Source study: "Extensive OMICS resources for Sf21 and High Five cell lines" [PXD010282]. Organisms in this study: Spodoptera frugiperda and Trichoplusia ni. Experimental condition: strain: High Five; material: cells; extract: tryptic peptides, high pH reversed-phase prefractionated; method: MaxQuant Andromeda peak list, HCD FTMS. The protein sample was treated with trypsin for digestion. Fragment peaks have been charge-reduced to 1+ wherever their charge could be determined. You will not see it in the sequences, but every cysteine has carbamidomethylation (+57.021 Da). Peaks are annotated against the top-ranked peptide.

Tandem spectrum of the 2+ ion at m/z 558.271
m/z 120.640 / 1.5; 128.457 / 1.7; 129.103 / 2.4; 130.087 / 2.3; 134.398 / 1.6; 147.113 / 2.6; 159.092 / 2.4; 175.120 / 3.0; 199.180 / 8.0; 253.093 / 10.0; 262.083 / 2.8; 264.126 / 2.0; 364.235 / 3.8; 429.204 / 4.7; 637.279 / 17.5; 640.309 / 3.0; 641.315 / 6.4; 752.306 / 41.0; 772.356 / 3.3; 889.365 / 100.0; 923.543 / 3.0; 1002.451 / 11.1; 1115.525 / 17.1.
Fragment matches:
m/z 175.120: y1 +R
m/z 637.279: y5
m/z 752.306: y6 +D
m/z 889.365: y7 +H
m/z 1002.451: y8 +L
m/z 364.235: b3 +ILH
m/z 199.180: a2
m/z 253.093: HD internal
Match: ILHDMEAMR (secure)
Modified residues: none; Molecular formula: C46H78N14O14S2; Calculated mass: 1114.5263 Da; Bond coverage: 5 of 8; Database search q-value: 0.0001; Observed mass: 1114.527 Da; Residues whose order the peaks leave open: M5-M8